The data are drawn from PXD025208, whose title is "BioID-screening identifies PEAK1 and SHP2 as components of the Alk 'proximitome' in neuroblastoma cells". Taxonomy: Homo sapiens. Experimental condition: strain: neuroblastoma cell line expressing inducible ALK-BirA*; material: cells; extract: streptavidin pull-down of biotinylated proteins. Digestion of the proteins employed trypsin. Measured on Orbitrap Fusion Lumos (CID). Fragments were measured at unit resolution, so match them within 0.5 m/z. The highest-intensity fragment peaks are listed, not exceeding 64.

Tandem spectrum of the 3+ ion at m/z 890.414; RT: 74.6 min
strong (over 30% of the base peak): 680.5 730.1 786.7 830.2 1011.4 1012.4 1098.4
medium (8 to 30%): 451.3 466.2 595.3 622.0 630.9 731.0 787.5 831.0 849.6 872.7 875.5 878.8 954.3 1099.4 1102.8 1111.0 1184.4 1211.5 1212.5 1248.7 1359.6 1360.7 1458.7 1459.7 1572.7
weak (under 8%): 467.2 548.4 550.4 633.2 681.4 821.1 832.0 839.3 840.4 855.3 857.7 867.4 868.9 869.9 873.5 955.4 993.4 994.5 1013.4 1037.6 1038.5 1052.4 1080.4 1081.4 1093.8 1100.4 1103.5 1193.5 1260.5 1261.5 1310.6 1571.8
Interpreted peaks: {"466.2": "y3 +YQR", "595.3": "y4 +E", "839.3": "y6 +DE", "954.3": "y7 +D", "1011.4": "y8 +G", "1098.4": "y9 +S", "1211.5": "y10 +L", "1310.6": "y11 +V", "1260.5": "b9", "630.9": "b9++", "1359.6": "b10 +V", "1458.7": "b11 +V", "730.1": "b11++", "1571.8": "b12 +L", "786.7": "b12++", "830.2": "b13++ +S", "1102.8": "b18++", "1184.4": "b19++ +Y", "993.4": "y8-H2O", "994.5": "y8-NH3", "1080.4": "y9-H2O", "1193.5": "y10-H2O", "821.1": "b13-H2O++", "849.6": "b14-H2O++", "680.5": "b10++ or b3", "467.2": "y3 isotope", "955.4": "y7 isotope", "1012.4": "y8 isotope", "1099.4": "y9 isotope", "1212.5": "y10 isotope", "1261.5": "b9 isotope", "1360.7": "b10 isotope", "1459.7": "b11 isotope"}
Interpretation: [TMTpro]-EVFSSCSSEVVLSGDDEEYQR (0.99)
Molecular formula: C106[13C]7H174N26[15N]2O44S; Calculated monoisotopic mass: 2668.2135 Da; Bond coverage: 10 of 20; Protein match: Neuroblast differentiation-associated protein AHNAK (AHNAK, Q09666); Species: Homo sapiens; Neutral mass: 2668.220 Da; Order taken from the database: E1-E9, D16-E17, Q20-R21